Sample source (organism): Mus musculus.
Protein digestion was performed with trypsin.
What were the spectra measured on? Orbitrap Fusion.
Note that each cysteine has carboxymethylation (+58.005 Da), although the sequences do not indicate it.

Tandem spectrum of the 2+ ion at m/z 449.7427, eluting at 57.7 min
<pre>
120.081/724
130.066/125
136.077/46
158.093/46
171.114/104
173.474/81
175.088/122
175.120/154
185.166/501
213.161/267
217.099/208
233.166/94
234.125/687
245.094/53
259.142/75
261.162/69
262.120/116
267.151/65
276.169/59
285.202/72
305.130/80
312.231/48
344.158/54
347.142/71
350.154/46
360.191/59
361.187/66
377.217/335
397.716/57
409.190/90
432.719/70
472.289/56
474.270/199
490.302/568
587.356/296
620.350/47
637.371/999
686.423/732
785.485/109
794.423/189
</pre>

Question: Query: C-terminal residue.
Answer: R, that is, arginine.

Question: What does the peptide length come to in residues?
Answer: Residues: 7.

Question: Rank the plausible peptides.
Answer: NFFLTTR
Match probability: 0.99
Next best: none

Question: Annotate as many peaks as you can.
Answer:
mz,ion
175.120,y1
276.169,y2
377.217,y3
490.302,y4
637.371,y5
262.120,b2
409.190,b3
158.093,y1-NH3
259.142,y2-NH3
360.191,y3-NH3
472.289,y4-H2O
620.350,y5-NH3
245.094,b2-NH3
234.125,a2
233.166,internal FL-CO
261.162,internal FL
120.081,F immonium